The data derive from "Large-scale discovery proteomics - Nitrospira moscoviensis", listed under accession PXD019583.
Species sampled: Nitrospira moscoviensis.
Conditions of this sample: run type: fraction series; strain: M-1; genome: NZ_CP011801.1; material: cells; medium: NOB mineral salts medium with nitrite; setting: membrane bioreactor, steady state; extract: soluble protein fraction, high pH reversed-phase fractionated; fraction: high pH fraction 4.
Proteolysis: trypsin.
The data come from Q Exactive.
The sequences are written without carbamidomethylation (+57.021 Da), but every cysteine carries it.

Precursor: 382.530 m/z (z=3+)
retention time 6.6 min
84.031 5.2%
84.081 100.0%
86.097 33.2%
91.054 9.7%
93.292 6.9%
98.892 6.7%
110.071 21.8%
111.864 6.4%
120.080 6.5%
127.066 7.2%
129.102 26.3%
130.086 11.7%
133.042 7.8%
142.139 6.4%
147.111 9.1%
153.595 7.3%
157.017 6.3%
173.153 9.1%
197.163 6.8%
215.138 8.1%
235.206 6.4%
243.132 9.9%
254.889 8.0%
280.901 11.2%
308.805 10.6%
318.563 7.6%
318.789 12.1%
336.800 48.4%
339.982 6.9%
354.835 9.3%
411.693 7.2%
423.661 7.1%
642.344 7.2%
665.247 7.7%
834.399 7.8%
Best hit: no peptide assigned
Observed mass: 1144.568 Da